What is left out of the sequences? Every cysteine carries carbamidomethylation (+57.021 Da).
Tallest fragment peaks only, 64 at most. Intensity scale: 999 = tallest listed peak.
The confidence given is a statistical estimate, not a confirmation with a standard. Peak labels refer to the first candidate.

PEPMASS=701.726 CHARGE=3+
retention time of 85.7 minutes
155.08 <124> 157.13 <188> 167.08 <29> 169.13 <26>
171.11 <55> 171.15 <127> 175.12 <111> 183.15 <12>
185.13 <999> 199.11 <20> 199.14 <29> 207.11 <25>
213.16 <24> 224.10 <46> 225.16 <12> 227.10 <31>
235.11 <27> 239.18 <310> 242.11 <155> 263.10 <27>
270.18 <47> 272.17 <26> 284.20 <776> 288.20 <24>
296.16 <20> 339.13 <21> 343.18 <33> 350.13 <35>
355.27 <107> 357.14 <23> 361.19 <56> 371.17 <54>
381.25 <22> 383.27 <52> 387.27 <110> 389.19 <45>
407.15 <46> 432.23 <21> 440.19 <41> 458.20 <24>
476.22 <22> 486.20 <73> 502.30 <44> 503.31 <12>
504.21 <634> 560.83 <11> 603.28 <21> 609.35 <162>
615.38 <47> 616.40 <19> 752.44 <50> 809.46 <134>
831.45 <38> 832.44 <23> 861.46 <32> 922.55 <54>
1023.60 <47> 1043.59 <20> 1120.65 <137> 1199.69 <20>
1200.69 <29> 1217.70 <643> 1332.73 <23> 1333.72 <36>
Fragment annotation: 175.12 = y1 +R, 288.20 = y2 +I, 387.27 = y3 +V, 502.30 = y4 +D, 615.38 = y5 +L, 752.44 = y6 +H, 809.46 = y7 +G, 922.55 = y8 +L, 1023.60 = y9 +T, 1120.65 = y10 +P, 560.83 = y10++, 1217.70 = y11 +P, 609.35 = y11++, 1332.73 = y12 +D, 185.13 = b2 +IA, 284.20 = b3 +V, 383.27 = b4 +V, 1199.69 = y11-H2O, 1333.72 = b14-H2O, 157.13 = a2, 355.27 = a4, 155.08 = PG internal, 171.11 = AV internal, 171.15 = VV-CO internal, 199.11 = PT internal, 199.14 = VV internal, 207.11 = SF-CO internal, 213.16 = VI internal, 224.10 = PGS-H2O internal, 235.11 = SF internal, 242.11 = PGS internal, 263.10 = FD internal, 270.18 = AVV internal, 296.16 = PPT internal, 350.13 = SFD internal, 407.15 = GSFD internal, 504.21 = PGSFD internal, 1200.69 = y11-H2O iso1
What it could be:
* IAVVPGSFDPPTLGHLDVIR (0.99)
Modifications: none
Elemental formula: C97H155N25O27
Bond coverage: 15 of 19
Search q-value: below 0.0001
Neutral mass: 2102.156 Da
Order not shown by the fragments: I1-A2, P5-F8

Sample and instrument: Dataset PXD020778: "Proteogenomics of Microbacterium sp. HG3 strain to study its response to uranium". Species of origin: Microbacterium sp. The protease used was trypsin. Instrument of acquisition: Q Exactive HF.